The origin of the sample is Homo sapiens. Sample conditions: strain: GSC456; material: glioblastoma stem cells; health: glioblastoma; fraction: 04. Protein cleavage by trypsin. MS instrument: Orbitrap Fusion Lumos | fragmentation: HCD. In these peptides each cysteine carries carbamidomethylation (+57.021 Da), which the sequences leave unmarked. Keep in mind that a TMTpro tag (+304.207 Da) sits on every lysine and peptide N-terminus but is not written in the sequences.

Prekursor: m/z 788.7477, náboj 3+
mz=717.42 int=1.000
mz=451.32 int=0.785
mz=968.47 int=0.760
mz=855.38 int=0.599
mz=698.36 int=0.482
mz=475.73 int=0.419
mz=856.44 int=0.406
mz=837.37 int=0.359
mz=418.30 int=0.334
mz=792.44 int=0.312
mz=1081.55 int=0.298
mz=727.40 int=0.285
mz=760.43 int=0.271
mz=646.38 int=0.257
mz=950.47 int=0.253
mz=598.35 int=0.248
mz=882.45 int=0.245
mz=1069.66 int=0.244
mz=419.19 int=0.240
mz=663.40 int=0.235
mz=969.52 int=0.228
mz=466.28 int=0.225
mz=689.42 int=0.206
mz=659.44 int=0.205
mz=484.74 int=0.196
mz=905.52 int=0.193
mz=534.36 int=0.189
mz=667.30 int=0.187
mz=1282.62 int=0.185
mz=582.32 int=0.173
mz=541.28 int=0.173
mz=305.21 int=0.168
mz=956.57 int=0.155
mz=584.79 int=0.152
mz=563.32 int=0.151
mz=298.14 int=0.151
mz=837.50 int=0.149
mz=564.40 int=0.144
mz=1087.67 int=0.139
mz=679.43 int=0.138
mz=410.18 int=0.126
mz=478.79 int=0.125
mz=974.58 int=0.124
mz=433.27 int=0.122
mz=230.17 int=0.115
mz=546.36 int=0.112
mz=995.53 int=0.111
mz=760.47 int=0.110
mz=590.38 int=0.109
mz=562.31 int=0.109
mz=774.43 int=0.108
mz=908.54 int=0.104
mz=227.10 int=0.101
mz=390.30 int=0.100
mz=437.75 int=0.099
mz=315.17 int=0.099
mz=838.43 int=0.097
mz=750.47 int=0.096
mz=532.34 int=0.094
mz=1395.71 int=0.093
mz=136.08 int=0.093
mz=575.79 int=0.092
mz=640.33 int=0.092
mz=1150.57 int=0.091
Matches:
1. CSDSTLLSNLLEEM[Oxidation]K | confident
Calculated monoisotopic mass: 2363.2209 Da
Intensity explained: 41%
Cleavages seen: 10 of 14
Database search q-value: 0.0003
Taxon: Homo sapiens
Precursor neutral mass: 2363.221 Da
Residues whose order the peaks leave open: C1-D3, S4-T5, S8-N9
Identified fragments:
ion	m/z
y1	451.32
y2	598.35
y3	727.40
y4	856.44
y5	969.52
b3	667.30
b5	855.38
b6	968.47
b7	1081.55
b9	1282.62
b10	1395.71
y2-CH4SO	534.36
y3-CH4SO	663.40
y4-CH4SO	792.44
y4-H2O	838.43
y5-CH4SO	905.52
b5-H2O	837.37
b8-H2O	1150.57
int LSN	315.17
intact tag	305.21
Looks chimeric with: QIIEVSLPEAAASADLK/3 at m/z 788.46, with b2 546.36, y2 564.40, b3 659.44, y3 679.43, y4 750.47, y5 837.50, y6 908.54, b6 974.58, b7 1087.67